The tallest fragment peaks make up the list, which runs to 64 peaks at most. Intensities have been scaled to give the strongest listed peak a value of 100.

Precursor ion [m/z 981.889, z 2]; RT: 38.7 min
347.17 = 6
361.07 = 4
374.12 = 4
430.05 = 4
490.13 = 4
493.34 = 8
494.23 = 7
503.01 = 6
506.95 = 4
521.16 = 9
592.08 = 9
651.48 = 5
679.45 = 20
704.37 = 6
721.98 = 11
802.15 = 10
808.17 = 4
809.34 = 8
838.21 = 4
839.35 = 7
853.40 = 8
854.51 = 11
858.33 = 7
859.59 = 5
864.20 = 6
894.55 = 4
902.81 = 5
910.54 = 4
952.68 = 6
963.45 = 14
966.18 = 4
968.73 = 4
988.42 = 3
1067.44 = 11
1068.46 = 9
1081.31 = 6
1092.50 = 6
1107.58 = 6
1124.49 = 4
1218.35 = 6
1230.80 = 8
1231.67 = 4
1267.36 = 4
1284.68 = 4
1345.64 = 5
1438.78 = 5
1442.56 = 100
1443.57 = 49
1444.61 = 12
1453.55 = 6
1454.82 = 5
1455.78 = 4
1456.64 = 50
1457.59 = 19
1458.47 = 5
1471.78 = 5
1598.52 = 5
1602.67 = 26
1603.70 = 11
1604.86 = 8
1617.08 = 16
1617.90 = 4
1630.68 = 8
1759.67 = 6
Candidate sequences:
  C(cam)SVC(pam)PDYDLC(cam)SVC(cam)EGK, probability 0.90
Molecular formula: C78H123N21O30S4
Cleavages seen: 11 of 15
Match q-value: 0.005
Organism: Homo sapiens
Observed mass: 1961.763 Da
Stretches of unproven order: C1-S2, D6-Y7, V12-C13, G15-K16
Fragment annotation:
m/z 592.08: y5
m/z 679.45: y6
m/z 839.35: y7
m/z 952.68: y8
m/z 1067.44: y9
m/z 1345.64: y11
m/z 1442.56: y12
m/z 721.98: y12(2+)
m/z 858.33: y14(2+)
m/z 347.17: b3
m/z 521.16: b4
m/z 1124.49: b9
m/z 1284.68: b10
m/z 1630.68: b13
m/z 1759.67: b14
m/z 1602.67: a13
m/z 1068.46: y9 13C
m/z 1443.57: y12 13C

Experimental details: The biological source of the sample is Homo sapiens. Digested with trypsin. These are CID spectra acquired on LTQ Orbitrap Elite. Fragment m/z values are accurate only to about 0.5.